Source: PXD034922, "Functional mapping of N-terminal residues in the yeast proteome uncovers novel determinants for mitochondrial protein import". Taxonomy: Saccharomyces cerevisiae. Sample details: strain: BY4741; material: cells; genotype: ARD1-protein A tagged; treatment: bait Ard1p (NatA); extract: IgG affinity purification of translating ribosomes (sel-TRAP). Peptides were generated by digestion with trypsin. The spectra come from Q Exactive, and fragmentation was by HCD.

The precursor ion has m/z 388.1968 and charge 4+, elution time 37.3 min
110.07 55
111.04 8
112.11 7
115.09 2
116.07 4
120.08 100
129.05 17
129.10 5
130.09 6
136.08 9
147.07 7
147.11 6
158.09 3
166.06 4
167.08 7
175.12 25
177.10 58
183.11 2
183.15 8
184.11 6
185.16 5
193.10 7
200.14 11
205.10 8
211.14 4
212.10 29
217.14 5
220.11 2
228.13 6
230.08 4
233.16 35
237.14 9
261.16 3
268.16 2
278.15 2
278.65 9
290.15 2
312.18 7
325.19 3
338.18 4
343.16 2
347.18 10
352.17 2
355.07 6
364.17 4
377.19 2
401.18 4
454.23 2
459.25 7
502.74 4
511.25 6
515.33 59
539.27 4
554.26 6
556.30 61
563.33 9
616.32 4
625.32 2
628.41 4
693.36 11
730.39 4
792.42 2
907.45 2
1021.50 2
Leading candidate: GFPNINDVHPFHR - 99%
Modifications: none | Formula: C71H100N22O18 | Error: -0.3 ppm | Share of listed intensity explained: 63% | Bond coverage: 9 of 12 | Source protein: Nucleolar GTP-binding protein 1 (NOG1, Q02892) | Residues: 67-79 | Protein's organism: Saccharomyces cerevisiae | Observed mass: 1548.758 Da
Peak assignments: 175.12: y1, 312.18: y2, 459.25: y3, 556.30: y4, 278.65: y4++, 693.36: y5, 347.18: y5++, 792.42: y6, 907.45: y7, 454.23: y7++, 1021.50: y8, 511.25: y8++, 205.10: b2, 158.09: y1-NH3, 539.27: y4-NH3, 502.74: y8-NH3++, 177.10: a2, 184.11: internal-PN-CO, 200.14: internal-NI-CO, 212.10: internal-PN, 228.13: internal-NI, 230.08: internal-ND, 237.14: internal-VH, 325.19: internal-PNI, 343.16: internal-IND, 554.26: internal-PNIND, 110.07: immonium H, 120.08: immonium F